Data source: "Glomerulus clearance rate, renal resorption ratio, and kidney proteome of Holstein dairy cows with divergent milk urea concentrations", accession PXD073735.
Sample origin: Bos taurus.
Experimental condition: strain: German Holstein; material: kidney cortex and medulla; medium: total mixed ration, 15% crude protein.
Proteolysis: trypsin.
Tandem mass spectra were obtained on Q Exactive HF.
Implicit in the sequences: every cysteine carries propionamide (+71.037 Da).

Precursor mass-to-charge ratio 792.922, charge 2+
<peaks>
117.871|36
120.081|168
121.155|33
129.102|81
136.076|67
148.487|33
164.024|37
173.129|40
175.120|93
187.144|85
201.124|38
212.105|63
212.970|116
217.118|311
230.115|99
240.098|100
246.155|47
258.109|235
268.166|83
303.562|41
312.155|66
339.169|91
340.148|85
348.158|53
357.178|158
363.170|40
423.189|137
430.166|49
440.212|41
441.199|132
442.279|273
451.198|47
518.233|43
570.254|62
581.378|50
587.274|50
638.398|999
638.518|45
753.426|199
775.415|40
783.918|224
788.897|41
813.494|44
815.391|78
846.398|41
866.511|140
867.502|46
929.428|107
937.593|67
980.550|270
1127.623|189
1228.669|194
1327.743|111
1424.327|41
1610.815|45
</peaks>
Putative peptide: QEVTFNLDPVPVAR
Reliability: 0.99
Modified residues: none
Chemical formula: C71H113N19O22
Matched intensity: 70%
Bond coverage: 10 of 13
Protein: Nectin cell adhesion molecule 2 (NECTIN2, A0A3Q1MRJ9)
Residues: 172-185
Protein's organism: Bos taurus
Observed mass: 1583.829 Da
Fragment matches:
120.081  immonium F
173.129  int VT-CO
175.120  y1
201.124  int VT
230.115  a2
240.098  b2-H2O
246.155  y2
258.109  b2
268.166  int PVA
312.155  int DPV
339.169  b3-H2O
340.148  b3-NH3
357.178  b3
363.170  int TFN
440.212  b4-H2O
441.199  b4-NH3
442.279  y4
638.398  y6
753.426  y7
783.918  parent-H2O^2
815.391  b7-NH3
866.511  y8
929.428  b8-H2O
980.550  y9
1127.623  y10
1228.669  y11
1327.743  y12